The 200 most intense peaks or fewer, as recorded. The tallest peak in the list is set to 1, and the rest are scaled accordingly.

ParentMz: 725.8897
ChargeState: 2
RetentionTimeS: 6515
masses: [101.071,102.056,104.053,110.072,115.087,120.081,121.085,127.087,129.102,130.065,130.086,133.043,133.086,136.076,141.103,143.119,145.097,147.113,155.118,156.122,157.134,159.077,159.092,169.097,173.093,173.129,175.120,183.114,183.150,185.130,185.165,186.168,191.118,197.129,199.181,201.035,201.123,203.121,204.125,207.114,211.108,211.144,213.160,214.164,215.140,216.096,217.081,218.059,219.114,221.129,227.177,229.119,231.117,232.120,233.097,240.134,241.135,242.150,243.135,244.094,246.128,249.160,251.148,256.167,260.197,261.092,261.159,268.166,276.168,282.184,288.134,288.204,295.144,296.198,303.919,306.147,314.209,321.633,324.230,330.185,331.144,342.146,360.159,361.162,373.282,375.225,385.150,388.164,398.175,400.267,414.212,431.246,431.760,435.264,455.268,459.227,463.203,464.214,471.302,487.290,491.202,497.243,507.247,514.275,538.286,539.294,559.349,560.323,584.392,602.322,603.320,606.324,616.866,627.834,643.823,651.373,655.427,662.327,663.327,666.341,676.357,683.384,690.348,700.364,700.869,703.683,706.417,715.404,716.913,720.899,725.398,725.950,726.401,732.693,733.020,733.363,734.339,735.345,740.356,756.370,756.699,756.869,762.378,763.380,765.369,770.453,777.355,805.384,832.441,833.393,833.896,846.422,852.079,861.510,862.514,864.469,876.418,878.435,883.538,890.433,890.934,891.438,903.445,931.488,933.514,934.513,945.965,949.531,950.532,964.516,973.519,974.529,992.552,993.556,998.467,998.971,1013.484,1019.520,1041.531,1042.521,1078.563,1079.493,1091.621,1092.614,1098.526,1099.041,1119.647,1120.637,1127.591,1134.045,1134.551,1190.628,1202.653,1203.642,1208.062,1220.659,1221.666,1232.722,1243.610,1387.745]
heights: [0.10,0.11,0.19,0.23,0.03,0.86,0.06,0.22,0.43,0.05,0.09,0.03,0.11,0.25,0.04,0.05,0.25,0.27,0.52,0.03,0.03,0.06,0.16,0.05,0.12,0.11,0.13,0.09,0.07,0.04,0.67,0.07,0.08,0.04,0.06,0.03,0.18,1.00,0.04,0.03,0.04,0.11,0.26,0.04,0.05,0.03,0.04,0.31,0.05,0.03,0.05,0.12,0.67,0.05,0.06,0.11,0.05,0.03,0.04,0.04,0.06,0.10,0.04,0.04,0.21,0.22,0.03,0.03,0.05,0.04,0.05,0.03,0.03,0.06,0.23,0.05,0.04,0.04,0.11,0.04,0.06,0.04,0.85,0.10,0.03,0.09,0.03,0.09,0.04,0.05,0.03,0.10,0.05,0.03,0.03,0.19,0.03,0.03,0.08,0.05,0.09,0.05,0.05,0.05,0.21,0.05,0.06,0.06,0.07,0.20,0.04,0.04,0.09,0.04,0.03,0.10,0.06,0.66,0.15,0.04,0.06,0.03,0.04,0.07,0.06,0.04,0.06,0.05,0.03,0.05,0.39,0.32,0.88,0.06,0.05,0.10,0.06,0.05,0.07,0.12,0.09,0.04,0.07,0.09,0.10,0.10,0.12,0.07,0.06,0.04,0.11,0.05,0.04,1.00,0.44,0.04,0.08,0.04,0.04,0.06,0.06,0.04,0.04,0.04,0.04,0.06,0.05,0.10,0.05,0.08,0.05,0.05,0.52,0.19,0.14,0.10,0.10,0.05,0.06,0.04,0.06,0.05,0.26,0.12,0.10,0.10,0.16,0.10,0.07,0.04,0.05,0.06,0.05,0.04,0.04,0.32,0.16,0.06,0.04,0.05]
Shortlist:
#1 VMEVMPLIYDLK: 0.99
Monoisotopic mass: 1449.7611 Da; Precursor mass error: +2.5 ppm; Share of listed intensity explained: 36%; Residues the ladder does not order: P6-L7
Assigned peaks:
mz,ion
861.510,y7
203.121,a2
360.159,b3
231.117,b2
992.552,y8
862.514,y7 M+1
129.102,y1-H2O
1220.659,y10
147.113,y1
1091.621,y9
136.076,Imm-Y
260.197,y2
538.286,y4
602.322,y10-NH3 2+
459.227,b4
104.053,Imm-M
993.556,y8 M+1
1221.666,y10 M+1
102.056,Imm-E
324.230,internal PLI
651.373,y5
361.162,b3 M+1
491.202,internal MEVM
375.225,y3
130.086,y1-NH3
676.357,y11 2+
232.120,b2 M+1
487.290,internal PLIY
1202.653,y10-H2O
715.404,internal PLIYDL
539.294,y4 M+1
204.125,a2 M+1
342.146,b3-H2O
455.268,internal MPLI

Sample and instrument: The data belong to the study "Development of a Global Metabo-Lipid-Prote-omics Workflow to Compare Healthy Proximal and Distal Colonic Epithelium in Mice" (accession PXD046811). Biological source: Mus musculus. Sample conditions: genotype: wild type; health: healthy. The protein sample was treated with trypsin for digestion. Peptides were fragmented with HCD and the spectra were recorded on Q Exactive HF-X.